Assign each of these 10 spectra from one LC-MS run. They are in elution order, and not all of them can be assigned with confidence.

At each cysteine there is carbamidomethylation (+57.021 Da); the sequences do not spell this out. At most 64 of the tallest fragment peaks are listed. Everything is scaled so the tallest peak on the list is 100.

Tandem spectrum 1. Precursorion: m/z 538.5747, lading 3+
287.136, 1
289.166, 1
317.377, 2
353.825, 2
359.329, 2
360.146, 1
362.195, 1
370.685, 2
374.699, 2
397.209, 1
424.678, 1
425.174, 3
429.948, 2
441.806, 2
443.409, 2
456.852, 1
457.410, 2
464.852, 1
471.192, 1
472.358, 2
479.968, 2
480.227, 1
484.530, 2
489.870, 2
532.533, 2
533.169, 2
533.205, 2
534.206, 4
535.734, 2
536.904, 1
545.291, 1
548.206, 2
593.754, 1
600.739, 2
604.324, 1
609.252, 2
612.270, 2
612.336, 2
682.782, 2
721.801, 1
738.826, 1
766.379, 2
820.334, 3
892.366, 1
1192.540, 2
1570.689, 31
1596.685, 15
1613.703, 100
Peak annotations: nothing assigned
First choice: unassigned

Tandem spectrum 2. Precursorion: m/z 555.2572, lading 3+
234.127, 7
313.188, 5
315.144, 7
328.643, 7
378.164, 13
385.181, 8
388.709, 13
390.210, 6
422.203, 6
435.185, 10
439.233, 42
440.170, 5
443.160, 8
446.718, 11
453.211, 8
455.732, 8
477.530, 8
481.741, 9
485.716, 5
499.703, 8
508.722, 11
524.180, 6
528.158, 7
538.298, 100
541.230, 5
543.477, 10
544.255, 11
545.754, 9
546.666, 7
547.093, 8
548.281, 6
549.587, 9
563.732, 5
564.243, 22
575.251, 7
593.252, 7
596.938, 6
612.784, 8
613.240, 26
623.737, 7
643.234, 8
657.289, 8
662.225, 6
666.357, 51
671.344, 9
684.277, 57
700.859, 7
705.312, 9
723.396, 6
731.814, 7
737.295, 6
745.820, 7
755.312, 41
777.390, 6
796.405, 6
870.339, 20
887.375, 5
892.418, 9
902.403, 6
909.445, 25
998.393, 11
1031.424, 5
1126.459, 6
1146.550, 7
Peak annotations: [(439.23, "y3"), (538.30, "y4"), (666.36, "y5"), (909.45, "y7"), (453.21, "b4"), (613.24, "b5"), (684.28, "b6"), (755.31, "b7"), (378.16, "b7²⁺"), (870.34, "b8"), (998.39, "b9"), (499.70, "b9²⁺"), (1126.46, "b10"), (563.73, "b10²⁺"), (422.20, "y3-NH3"), (777.39, "y6-NH3"), (388.71, "y6-H2O²⁺"), (892.42, "y7-NH3"), (446.72, "y7-NH3²⁺"), (481.74, "y8-H2O²⁺"), (737.30, "b7-H2O")]
First choice: IHSDCAAN[+0.9840]QQVTYR (prob. 0.90) or IHSDCAANQ[+0.9840]QVTYR (prob. 0.05)
Bonds covered: 8 of 13
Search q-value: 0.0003
Source protein: Desmoglein-1 (DSG1, Q02413)

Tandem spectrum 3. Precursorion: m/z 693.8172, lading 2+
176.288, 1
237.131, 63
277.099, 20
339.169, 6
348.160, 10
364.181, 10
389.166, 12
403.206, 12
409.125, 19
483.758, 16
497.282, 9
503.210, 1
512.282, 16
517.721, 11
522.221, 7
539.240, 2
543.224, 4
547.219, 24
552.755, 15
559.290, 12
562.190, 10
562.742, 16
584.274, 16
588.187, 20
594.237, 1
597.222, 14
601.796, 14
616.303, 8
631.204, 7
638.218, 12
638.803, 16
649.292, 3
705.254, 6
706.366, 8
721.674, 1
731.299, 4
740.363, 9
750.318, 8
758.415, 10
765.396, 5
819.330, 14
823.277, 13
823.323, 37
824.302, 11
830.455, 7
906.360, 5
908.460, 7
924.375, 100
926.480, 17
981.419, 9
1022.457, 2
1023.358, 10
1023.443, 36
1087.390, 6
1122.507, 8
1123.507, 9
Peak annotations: [(823.32, "y8"), (924.38, "y9"), (1023.44, "y10"), (1122.51, "y11"), (364.18, "b3"), (503.21, "y5-NH3"), (906.36, "y9-H2O"), (552.76, "y11-H2O²⁺"), (1123.51, "y11 M+1")]
First choice: TYVVTGN[+0.9840]MGSNDK (prob. 0.45) or TYVVTGNMGSN[+0.9840]DK (prob. 0.15) or other (prob. 0.40)

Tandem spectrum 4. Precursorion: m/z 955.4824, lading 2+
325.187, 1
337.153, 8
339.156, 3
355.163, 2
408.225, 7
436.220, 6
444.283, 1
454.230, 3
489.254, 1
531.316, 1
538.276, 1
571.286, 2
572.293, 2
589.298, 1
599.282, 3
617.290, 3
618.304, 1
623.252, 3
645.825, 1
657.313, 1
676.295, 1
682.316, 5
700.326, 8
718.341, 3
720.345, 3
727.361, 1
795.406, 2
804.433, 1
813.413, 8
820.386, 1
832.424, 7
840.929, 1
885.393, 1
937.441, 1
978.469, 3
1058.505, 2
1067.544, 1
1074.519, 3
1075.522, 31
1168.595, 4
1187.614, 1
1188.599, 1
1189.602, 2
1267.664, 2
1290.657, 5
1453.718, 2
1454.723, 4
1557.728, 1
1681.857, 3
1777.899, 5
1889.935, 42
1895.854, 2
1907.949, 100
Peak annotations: nothing assigned
First choice: unidentified

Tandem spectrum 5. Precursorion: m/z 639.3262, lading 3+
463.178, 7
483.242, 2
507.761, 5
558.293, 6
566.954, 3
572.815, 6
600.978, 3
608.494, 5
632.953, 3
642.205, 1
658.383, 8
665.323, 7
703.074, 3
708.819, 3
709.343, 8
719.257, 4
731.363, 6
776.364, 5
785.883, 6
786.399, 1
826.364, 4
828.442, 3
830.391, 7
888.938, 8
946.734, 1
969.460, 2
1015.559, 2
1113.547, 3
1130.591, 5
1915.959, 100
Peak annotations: [(658.38, "y6"), (1015.56, "y9"), (1130.59, "y10"), (558.29, "b5"), (786.40, "b7"), (507.76, "b9²⁺"), (665.32, "b12²⁺"), (785.88, "b14²⁺"), (1113.55, "y10-NH3")]
First choice: DAKN[+0.9840]KLN[+0.9840]DLEDALQQAK (prob. 0.85) or other (prob. 0.15)
Bonds covered: 7 of 16
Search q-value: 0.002
Source protein: Keratin, type II cytoskeletal 1 (KRT1, P04264)

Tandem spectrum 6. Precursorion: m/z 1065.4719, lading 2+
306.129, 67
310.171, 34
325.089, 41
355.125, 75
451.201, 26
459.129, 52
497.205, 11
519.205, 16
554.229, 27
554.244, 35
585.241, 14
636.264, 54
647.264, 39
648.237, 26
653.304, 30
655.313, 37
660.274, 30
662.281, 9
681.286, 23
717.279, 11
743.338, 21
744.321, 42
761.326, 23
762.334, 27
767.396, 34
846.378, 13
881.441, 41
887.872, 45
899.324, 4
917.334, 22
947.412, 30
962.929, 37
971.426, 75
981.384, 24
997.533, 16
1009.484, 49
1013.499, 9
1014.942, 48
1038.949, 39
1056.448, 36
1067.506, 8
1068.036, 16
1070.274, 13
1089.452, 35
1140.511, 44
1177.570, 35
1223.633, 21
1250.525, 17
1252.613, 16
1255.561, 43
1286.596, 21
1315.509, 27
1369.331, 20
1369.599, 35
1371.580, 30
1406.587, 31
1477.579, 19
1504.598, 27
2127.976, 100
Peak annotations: [(310.17, "y2"), (554.24, "y4"), (653.30, "y5"), (881.44, "y7"), (1009.48, "y8"), (1140.51, "y9"), (1255.56, "y10"), (1369.60, "y11"), (971.43, "y16²⁺"), (1014.94, "y17²⁺"), (519.21, "b5"), (648.24, "b6"), (761.33, "b7"), (1056.45, "prec-H2O²⁺")]
First choice: TSQN[+0.9840]SELNN[+0.9840]MQDLVEDYK (prob. 0.70) or TSQ[+0.9840]NSELNN[+0.9840]MQDLVEDYK (prob. 0.20)
Source protein: Keratin, type II cytoskeletal 2 epidermal (KRT2, P35908)

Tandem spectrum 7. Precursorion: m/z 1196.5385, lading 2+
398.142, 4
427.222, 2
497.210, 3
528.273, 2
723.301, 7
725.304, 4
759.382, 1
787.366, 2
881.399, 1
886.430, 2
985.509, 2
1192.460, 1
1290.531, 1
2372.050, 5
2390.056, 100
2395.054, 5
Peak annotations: nothing assigned
First choice: AVADAHMALFFNHGQCCAAGSR isolated at M+1 (prob. 0.25) or other (prob. 0.75)

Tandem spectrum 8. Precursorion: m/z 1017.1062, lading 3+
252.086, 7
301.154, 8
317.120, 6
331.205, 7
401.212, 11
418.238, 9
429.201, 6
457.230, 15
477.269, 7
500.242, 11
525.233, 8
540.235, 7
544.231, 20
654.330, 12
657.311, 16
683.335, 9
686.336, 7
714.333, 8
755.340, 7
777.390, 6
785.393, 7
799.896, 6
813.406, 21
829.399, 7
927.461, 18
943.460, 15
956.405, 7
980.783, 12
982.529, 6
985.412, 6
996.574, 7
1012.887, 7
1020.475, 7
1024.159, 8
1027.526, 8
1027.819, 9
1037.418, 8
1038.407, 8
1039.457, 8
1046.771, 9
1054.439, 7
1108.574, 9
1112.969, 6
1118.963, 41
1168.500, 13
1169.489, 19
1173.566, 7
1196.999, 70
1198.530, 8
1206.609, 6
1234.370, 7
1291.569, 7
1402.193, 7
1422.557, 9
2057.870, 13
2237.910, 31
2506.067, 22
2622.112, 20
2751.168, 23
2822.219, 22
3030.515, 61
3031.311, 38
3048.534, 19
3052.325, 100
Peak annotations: [(927.46, "y9"), (429.20, "b4"), (544.23, "b5"), (401.21, "y5-H2O")]
First choice: VEAEDVGVYYCMQ[+0.9840]QREYPYTFGGGTK isolated at M+1 (prob. 0.10) or VEAEDVGVYYCMQQ[+0.9840]REYPYTFGGGTK isolated at M+1 (prob. 0.10) or VEAEDVGVYYCMQ[+0.9840]Q[+0.9840]REYPYTFGGGTK (prob. 0.05) or other (prob. 0.75)

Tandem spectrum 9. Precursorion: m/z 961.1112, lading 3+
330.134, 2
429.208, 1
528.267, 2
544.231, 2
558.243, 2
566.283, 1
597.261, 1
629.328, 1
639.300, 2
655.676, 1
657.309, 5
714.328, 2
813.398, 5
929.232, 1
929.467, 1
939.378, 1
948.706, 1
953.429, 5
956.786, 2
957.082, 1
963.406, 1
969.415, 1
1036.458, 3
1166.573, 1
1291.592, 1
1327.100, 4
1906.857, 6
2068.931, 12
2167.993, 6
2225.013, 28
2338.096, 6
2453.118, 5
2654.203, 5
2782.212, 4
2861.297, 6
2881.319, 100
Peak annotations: [(566.28, "y6"), (2338.10, "y21"), (2453.12, "y22"), (1291.59, "y23²⁺"), (1327.10, "y24²⁺"), (2782.21, "y25"), (544.23, "b5"), (2881.32, "prec")]
First choice: VEAEDVGVYYCAN[+0.9840]LQELPYTFGGGTK (prob. 0.35) or VEAEDVGVYYCANLQ[+0.9840]ELPYTFGGGTK (prob. 0.15) or other (prob. 0.50)

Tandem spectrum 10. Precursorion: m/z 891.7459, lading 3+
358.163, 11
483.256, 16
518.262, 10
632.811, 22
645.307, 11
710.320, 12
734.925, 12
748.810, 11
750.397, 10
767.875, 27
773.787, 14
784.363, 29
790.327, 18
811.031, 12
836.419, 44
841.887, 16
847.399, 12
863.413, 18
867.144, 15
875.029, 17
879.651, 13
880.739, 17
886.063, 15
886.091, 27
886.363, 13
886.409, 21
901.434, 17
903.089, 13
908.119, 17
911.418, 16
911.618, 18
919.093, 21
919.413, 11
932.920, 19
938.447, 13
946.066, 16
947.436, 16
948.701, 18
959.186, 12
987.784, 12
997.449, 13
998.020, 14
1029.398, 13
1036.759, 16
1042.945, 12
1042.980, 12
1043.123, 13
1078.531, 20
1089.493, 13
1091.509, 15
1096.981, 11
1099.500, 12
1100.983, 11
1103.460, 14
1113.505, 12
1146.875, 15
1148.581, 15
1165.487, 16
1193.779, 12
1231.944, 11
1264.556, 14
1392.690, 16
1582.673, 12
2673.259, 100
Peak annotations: [(1078.53, "y10"), (632.81, "y11²⁺"), (767.88, "y14²⁺"), (919.41, "b15²⁺")]
First choice: DTDLDREFFVGNWNQSGFLAEGR (prob. 0.60) or other (prob. 0.40)

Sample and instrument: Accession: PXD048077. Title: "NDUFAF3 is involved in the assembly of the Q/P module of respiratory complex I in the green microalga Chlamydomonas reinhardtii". This sample is of Chlamydomonas reinhardtii origin. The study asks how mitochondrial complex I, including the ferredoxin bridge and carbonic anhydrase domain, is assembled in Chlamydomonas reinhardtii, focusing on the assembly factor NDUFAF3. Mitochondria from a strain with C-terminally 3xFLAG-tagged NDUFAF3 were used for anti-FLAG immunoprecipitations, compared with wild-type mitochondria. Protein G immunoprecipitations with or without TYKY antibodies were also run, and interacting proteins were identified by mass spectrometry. Sample conditions: material: purified mitochondria; extract: immunoprecipitation eluate. Proteins were proteolysed with trypsin. Instrument = Q Exactive.